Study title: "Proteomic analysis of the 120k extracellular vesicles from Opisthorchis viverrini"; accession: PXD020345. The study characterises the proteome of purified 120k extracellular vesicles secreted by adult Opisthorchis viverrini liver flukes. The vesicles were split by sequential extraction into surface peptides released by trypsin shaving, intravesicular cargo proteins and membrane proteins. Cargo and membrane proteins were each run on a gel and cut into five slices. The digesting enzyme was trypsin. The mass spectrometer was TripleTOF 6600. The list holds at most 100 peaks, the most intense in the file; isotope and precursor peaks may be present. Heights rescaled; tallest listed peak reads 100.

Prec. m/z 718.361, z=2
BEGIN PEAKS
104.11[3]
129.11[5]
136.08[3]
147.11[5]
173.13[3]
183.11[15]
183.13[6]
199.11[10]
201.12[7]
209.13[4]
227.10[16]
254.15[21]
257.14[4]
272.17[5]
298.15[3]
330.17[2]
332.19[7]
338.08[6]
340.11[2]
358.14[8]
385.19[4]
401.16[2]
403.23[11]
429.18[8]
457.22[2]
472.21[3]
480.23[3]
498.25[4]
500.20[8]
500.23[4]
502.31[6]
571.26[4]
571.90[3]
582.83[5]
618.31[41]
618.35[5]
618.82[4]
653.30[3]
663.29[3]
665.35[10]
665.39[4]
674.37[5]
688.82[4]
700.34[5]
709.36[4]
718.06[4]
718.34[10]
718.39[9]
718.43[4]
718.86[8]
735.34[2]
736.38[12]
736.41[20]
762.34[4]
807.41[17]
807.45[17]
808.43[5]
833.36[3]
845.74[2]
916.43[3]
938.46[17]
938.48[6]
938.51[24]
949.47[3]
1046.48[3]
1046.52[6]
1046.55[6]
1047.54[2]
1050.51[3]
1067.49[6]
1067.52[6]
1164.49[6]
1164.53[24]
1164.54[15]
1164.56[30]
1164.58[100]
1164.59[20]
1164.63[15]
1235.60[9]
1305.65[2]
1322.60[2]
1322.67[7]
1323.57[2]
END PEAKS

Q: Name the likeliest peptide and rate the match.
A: LSAPEMAAYVAGQK (0.99)

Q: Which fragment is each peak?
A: 136.08: Imm-Y, 147.11: y1, 173.13: a2, 183.11: b2-18, 201.12: b2, 254.15: b3-18, 332.19: y3, 403.23: y4, 498.25: b5, 502.31: y5, 618.31: y12^2+, 663.29: int. PEMAAY, 665.35: y6, 700.34: b7, 709.36: prec-18^2+, 736.41: y7, 807.45: y8, 916.43: b9-18, 938.48: y9, 1050.51: y10-17, 1067.52: y10, 1164.58: y11, 1235.60: y12, 1322.67: y13

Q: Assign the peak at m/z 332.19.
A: m/z: 332.19 | Ion: y3 | Description: the last 3 residues (GQK), charge 1+

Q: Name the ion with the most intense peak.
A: m/z 1164.58 = y11; the last 11 residues (PEMAAYVAGQK), charge 1+.

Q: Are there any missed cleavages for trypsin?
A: No.

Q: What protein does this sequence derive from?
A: Galactoside-binding lectin (X801_09496, A0A1S8WJT2), residues 474 to 487 (not unique: other genes encoding it, 1).